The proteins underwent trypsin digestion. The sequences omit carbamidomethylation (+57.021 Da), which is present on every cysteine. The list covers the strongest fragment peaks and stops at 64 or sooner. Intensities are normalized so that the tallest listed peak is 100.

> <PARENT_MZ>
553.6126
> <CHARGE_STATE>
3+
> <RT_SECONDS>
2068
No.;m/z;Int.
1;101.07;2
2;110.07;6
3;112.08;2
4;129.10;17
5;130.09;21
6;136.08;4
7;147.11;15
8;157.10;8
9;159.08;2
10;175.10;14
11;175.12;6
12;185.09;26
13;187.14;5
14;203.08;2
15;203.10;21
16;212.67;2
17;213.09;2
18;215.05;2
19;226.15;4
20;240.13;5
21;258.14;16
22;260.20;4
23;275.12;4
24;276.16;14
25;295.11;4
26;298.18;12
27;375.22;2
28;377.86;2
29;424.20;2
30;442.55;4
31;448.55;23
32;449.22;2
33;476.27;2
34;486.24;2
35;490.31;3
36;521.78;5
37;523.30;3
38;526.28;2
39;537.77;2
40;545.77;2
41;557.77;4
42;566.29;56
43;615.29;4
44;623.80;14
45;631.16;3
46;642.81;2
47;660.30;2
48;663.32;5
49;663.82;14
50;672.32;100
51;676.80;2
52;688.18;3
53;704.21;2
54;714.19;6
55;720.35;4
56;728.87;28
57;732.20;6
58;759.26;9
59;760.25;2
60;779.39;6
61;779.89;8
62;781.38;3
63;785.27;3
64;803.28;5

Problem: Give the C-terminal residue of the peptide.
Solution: Residue: arginine (R).

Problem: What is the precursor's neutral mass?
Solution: With 1.00728 as the proton mass, (m/z − 1.00728) × 3 = 1657.816 Da.

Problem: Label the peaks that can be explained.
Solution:
y11++: 672.32
y9++: 566.29
y12++: 728.87
b2-H2O: 185.09
y11+++: 448.55
b2: 203.10
a2: 175.10
y11-NH3++: 663.82
y10++: 623.80
b3-H2O: 298.18
y13++ iso1: 779.89
y13++: 779.39
y1: 175.12
H immonium: 110.07
y11-H2O++: 663.32
y9-NH3++: 557.77
y10-NH3++: 615.29
Y immonium: 136.08
y12-NH3++: 720.35
y4: 523.30
y6: 781.38
y8++: 537.77
internal PD: 213.09
y12+++: 486.24

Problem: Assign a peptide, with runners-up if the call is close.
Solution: TTLPDGHREEGKYR
Assignment confidence: 99%
Could also be: none close